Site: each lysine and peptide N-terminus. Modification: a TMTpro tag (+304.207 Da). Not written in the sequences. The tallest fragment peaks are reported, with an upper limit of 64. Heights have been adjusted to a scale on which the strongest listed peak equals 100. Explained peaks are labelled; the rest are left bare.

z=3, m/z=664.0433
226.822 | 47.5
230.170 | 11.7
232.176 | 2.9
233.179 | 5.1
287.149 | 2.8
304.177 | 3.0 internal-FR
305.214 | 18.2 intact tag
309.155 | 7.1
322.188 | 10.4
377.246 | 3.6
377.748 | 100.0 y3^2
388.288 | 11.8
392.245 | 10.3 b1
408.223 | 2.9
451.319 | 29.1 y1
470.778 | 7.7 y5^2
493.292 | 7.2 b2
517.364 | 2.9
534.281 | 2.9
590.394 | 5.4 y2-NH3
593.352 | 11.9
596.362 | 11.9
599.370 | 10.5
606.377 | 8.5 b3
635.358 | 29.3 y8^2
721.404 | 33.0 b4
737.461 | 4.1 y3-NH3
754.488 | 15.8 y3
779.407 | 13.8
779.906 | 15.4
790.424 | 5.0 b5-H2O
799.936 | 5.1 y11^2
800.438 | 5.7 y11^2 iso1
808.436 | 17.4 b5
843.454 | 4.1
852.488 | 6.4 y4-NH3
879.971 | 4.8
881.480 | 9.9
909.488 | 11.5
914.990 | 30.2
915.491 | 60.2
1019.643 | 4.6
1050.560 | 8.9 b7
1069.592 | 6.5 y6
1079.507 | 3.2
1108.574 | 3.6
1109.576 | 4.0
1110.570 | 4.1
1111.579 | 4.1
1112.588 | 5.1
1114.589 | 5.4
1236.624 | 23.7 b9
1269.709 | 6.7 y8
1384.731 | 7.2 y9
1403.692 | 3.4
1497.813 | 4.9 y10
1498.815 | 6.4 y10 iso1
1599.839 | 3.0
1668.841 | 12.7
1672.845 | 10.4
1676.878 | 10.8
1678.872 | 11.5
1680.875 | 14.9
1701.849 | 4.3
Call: STLDSLEADFRK (99%)
Modifications: only the fixed ones | Formula: C75[13C]14H146N18[15N]4O28 | Mass error: +2.6 ppm | Share of listed intensity explained: 48% | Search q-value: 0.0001 | Neutral mass: 1989.108 Da | Stretches of unproven order: A8-D9, F10-R11

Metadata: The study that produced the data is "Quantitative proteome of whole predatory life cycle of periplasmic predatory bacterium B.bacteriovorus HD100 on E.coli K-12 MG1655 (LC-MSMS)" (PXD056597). The sample originates from Bdellovibrio bacteriovorus HD100. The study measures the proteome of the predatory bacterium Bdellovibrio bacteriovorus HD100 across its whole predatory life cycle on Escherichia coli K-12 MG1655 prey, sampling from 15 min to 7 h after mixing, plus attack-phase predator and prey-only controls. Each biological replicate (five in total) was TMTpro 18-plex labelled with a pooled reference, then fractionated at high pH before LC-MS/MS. Sample conditions: strain: HD100 and K-12 MG1655; material: cell pellet; genotype: wild type; medium: Ca/HEPES buffer. The peptides come from proteins digested with trypsin. The spectra were recorded on Orbitrap Fusion Lumos.